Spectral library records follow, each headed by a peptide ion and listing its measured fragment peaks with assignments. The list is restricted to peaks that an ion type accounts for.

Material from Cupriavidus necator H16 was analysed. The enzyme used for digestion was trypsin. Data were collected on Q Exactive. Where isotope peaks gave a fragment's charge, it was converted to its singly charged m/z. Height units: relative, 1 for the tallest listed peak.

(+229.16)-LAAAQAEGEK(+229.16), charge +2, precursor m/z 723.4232
[1445.845, 1.00] <prec>
[230.172, 0.50] <whole tag>
[376.278, 0.15] <y1>
[343.257, 0.14] <b1>
[414.294, 0.13] <b2>
[485.331, 0.12] <b3>
[562.343, 0.11] <y3>
[315.262, 0.10] <a1>
[1103.595, 0.09] <y9>
[684.427, 0.08] <b5>
[762.423, 0.08] <y5>
[556.369, 0.08] <b4>
[961.518, 0.06] <y7>
[1032.556, 0.06] <y8>
[691.386, 0.05] <y4>
[755.465, 0.05] <b6>
[884.509, 0.04] <b7>
[890.481, 0.04] <y6>
[1070.569, 0.03] <b9>
[386.298, 0.02] <a2>
[101.072, 0.02] <imm Q>
[457.336, 0.02] <a3>
[505.322, 0.02] <y2>
[873.454, 0.01] <y6-NH3>
[656.434, 0.01] <a5>
ID confidence: 0.99

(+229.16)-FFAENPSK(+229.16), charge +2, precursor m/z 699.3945
[1397.788, 1.00] <prec>
[230.172, 0.63] <whole tag>
[560.363, 0.33] <y3>
[377.241, 0.23] <b1>
[724.389, 0.18] <b4>
[838.432, 0.17] <b5>
[376.278, 0.16] <y1>
[524.309, 0.16] <b2>
[349.246, 0.12] <a1>
[674.406, 0.12] <y4>
[595.347, 0.11] <b3>
[1021.554, 0.09] <y7>
[874.486, 0.08] <y6>
[803.449, 0.06] <y5>
[496.315, 0.05] <a2>
[810.437, 0.04] <a5>
[696.395, 0.04] <a4>
[120.082, 0.04] <imm F>
[463.310, 0.04] <y2>
[567.352, 0.03] <a3>
[657.378, 0.03] <y4-NH3>
[690.392, 0.02] <prec-H2O++>
[219.114, 0.01] <internal FA>
[785.436, 0.01] <y5-H2O>
[935.483, 0.01] <b6>
[542.353, 0.01] <y3-H2O>
ID confidence: 0.99

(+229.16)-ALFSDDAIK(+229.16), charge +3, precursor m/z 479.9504
[376.278, 1.00] <y1>
[230.172, 0.48] <whole tag>
[414.293, 0.38] <b2>
[489.362, 0.37] <y2>
[878.448, 0.36] <b6>
[120.082, 0.35] <imm F>
[561.362, 0.24] <b3>
[301.209, 0.22] <b1>
[763.421, 0.13] <b5>
[560.399, 0.09] <y3>
[273.214, 0.09] <a1>
[648.395, 0.07] <b4>
[203.067, 0.07] <internal SD>
[386.298, 0.06] <a2>
[949.483, 0.05] <b7>
[630.384, 0.05] <b4-H2O>
[533.367, 0.05] <a3>
[231.063, 0.04] <internal DD>
[860.436, 0.04] <b6-H2O>
[318.095, 0.04] <internal SDD>
[675.425, 0.03] <y4>
[359.250, 0.02] <y1-NH3>
[185.057, 0.02] <internal SD-H2O>
ID confidence: 0.99